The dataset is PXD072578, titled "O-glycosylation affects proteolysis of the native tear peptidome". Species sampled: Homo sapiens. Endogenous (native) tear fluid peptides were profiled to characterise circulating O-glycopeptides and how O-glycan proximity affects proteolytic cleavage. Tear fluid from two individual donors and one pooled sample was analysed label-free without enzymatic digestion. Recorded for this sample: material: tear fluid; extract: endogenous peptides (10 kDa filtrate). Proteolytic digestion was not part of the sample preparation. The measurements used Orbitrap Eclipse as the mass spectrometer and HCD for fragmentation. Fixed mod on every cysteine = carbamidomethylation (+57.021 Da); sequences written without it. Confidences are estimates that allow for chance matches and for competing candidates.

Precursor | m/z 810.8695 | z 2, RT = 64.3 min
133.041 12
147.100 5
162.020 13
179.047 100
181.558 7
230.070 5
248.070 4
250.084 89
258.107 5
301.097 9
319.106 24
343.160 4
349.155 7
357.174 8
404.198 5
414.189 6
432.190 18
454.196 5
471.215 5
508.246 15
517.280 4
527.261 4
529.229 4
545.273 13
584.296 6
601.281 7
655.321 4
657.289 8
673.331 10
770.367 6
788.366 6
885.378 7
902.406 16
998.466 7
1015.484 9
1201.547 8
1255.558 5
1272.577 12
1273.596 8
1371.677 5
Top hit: CSALLQDNIADAVAC, high
Molecular formula: C65H109N19O25S2
Share of listed intensity explained: 81%
Bond coverage: 12 of 14
From protein: Lysozyme C (LYZ, P61626)
Precursor neutral mass: 1619.724 Da
Fragment ions:
133.041	a(1)
179.047	y(1)
248.070	b(2)
250.084	y(2)
258.107	int. ADA
301.097	b(3)-H2O
319.106	b(3)
343.160	int. DNI
349.155	y(3)
357.174	int. LQD
404.198	a(4)
432.190	b(4)
471.215	int. LQDN
517.280	a(5)
527.261	b(5)-H2O
545.273	b(5)
655.321	b(6)-H2O
673.331	b(6)
788.366	b(7)
885.378	b(8)-NH3
902.406	b(8)
998.466	b(9)-NH3
1015.484	b(9)
1201.547	b(11)
1255.558	b(12)-NH3
1272.577	b(12)
1371.677	b(13)